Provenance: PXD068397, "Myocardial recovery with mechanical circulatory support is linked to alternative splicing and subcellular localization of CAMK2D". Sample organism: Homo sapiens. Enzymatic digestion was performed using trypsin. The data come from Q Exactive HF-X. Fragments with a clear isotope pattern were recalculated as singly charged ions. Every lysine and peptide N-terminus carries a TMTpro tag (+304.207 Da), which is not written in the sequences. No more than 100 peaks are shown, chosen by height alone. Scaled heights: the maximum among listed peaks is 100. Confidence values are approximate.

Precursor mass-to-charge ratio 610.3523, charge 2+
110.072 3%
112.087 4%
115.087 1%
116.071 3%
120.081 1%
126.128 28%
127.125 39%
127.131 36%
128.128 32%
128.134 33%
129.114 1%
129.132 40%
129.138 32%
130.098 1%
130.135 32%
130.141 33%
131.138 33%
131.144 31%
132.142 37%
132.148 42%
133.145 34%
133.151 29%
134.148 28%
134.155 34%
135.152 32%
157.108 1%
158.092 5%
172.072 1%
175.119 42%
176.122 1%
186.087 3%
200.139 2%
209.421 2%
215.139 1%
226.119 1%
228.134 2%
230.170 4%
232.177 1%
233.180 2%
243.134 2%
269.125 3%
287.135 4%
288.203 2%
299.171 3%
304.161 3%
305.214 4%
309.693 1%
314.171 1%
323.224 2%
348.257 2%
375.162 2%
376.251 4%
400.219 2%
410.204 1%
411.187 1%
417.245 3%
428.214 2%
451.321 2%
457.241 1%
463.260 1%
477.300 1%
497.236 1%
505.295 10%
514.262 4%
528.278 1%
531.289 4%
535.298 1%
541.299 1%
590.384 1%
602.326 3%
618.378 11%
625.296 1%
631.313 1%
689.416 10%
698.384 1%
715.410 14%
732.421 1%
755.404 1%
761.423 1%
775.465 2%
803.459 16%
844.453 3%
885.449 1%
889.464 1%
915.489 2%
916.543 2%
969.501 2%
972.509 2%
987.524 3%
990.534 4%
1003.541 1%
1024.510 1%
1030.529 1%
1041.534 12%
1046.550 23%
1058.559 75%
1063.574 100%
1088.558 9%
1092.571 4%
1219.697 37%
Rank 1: AELANIER (0.99)
Precursor mass error: +0.6 ppm; Intensity explained: 73%; Bond coverage: 7 of 7; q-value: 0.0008; Residues the ladder does not order: none
Ion assignments: 175.119 -> y(1) | 304.161 -> y(2) | 417.245 -> y(3) | 531.289 -> y(4) | 602.326 -> y(5) | 715.410 -> y(6) | 844.453 -> y(7) | 376.251 -> b(1) | 505.295 -> b(2) | 618.378 -> b(3) | 689.416 -> b(4) | 803.459 -> b(5) | 916.543 -> b(6) | 157.108 -> y(1)-H2O | 158.092 -> y(1)-NH3 | 287.135 -> y(2)-NH3 | 400.219 -> y(3)-NH3 | 514.262 -> y(4)-NH3 | 698.384 -> y(6)-NH3 | 348.257 -> a(1) | 477.300 -> a(2) | 590.384 -> a(3) | 775.465 -> a(5) | 1219.697 -> precursor | 299.171 -> int LAN | 314.171 -> int ELA | 428.214 -> int ELAN | 112.087 -> imm. R-NH3 | 129.114 -> imm. R | 305.214 -> tag ion | 126.128 -> tag reporter | 127.125 -> tag reporter | 127.131 -> tag reporter | 128.128 -> tag reporter | 128.134 -> tag reporter | 129.132 -> tag reporter | 129.138 -> tag reporter | 130.135 -> tag reporter | 130.141 -> tag reporter | 131.138 -> tag reporter | 131.144 -> tag reporter | 132.142 -> tag reporter | 132.148 -> tag reporter | 133.145 -> tag reporter | 133.151 -> tag reporter | 134.148 -> tag reporter | 134.155 -> tag reporter | 135.152 -> tag reporter | 176.122 -> y(1) 13C